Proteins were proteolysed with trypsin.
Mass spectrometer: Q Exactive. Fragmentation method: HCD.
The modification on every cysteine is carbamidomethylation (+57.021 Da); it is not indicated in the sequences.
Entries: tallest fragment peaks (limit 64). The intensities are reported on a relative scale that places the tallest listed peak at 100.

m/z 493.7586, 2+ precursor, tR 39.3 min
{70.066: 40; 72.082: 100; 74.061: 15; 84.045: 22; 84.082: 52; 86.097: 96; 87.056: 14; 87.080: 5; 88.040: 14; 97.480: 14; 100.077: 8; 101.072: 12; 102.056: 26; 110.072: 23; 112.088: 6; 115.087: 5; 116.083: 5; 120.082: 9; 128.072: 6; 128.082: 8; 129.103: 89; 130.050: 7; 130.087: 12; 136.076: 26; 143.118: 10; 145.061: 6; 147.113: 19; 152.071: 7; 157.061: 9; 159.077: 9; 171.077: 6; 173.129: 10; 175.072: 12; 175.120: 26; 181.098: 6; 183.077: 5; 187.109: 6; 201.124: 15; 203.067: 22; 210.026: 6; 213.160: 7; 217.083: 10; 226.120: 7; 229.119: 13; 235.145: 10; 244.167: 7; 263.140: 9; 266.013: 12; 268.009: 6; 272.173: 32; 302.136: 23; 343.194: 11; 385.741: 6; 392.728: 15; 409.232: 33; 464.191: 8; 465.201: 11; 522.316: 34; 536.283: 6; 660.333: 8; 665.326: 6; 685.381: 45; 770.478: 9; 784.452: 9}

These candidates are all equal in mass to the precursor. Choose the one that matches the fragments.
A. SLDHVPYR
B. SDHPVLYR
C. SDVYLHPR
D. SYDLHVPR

SDVYLHPR (C).

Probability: 99%
Ion assignments:
175.120: y1
272.173: y2
409.232: y3
522.316: y4
685.381: y5
343.194: y5++
784.452: y6
392.728: y6++
203.067: b2
302.136: b3
465.201: b4
175.072: a2
235.145: internal VY-CO
263.140: internal VY
70.066: Imm-P
72.082: Imm-V
86.097: Imm-L/I
88.040: Imm-D
110.072: Imm-H
112.088: Imm-R-NH3
136.076: Imm-Y